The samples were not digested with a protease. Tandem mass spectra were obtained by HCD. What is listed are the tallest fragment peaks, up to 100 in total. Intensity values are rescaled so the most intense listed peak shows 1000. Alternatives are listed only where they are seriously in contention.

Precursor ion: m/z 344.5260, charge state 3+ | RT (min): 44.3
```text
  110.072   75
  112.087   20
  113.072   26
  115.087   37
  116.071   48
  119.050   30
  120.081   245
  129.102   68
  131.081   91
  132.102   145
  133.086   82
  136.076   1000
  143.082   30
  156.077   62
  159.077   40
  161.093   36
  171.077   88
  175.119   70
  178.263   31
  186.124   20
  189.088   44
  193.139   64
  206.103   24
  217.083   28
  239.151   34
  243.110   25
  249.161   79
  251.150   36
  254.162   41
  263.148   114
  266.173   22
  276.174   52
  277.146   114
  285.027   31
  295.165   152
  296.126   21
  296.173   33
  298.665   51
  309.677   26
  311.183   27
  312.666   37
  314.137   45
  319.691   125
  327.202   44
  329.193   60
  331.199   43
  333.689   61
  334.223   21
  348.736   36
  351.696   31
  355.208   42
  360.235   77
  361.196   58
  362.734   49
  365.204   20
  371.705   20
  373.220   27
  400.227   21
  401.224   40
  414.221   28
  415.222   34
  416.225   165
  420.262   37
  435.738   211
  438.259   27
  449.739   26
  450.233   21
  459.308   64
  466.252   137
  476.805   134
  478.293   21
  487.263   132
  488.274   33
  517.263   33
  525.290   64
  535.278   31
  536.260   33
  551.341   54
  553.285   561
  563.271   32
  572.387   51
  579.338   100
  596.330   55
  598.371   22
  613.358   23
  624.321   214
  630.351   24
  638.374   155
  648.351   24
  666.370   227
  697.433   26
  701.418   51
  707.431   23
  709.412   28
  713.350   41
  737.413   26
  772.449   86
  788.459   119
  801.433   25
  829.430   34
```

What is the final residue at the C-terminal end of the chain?
Leucine or isoleucine [L/I].

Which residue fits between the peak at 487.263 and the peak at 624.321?
It works out to 137.058, which fits histidine (H) (residue mass 137.059).

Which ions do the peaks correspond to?
immonium Y = 136.076, b6 = 624.321, STAR internal = 416.225, y2 = 295.165, y1 = 132.102, TARH internal = 466.252, b5 = 487.263, a2 = 131.081, y6 = 772.449, immonium H = 110.072, TAR internal = 329.193, a6 = 596.330, y5 = 701.418, b2 = 159.077, b6 2+ = 312.666, a7 = 709.412, TAR-H2O internal = 311.183, b7 = 737.413, ARHL internal = 478.293, immonium R-NH3 = 112.087, ARH internal = 365.204

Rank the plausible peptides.
ASTARHLYL
Certainty: 99%

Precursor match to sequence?
Calculated m/z: 344.5259; error: +0.2 ppm.

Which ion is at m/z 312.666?
m/z 312.666 is identified as b6 2+, representing the first 6 residues (ASTARH), charge 2+.

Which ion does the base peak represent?
Ion immonium Y is the peak at m/z 136.076: the immonium ion of tyrosine.